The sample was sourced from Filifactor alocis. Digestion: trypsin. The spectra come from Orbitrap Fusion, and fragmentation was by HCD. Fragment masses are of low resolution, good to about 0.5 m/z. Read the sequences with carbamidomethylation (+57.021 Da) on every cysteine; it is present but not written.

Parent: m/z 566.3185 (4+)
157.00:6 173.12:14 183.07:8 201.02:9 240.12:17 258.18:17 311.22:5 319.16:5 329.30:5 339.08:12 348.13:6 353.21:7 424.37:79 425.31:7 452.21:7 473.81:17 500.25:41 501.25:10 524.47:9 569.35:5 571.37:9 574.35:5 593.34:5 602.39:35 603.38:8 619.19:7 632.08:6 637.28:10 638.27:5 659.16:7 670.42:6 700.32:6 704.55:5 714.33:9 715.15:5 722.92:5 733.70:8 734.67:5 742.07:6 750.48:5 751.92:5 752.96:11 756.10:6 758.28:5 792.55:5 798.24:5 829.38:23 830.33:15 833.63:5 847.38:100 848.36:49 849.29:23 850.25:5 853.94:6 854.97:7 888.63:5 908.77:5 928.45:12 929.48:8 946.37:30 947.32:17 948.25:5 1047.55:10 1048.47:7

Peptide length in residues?
Number of residues: 21.

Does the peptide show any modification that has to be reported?
No reportable modification.

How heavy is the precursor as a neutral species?
2261.245 Da, obtained as 4 × (m/z − 1.00728).

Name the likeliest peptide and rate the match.
EFKLEEAVLGVTVPLHPGAQK
Confidence: 98%
Also possible: none close

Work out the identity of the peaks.
258.18 [y2-NH3+]; 319.16 [y6++]; 424.37 [b7++ or y8++]; 473.81 [b8++ or y9++]; 500.25 [y5+]; 524.47 [y10++]; 602.39 [y12++]; 637.28 [y6+]; 638.27 [y6+ M+1]; 750.48 [y7+]; 758.28 [b6-H2O+]; 829.38 [b7-H2O+ or y8-H2O+]; 847.38 [y8+ or b7+]; 928.45 [b8-H2O+ or y9-H2O+]; 946.37 [b8+ or y9+]; 1047.55 [y10+]; 1048.47 [y10+ M+1]

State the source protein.
TRAP transporter solute receptor, TAXI family (HMPREF0389_00704, D6GPT1), residues 309 to 329.

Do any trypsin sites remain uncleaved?
Missed after K3; count 1.

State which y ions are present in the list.
y5, y6, y7, y10 and y12.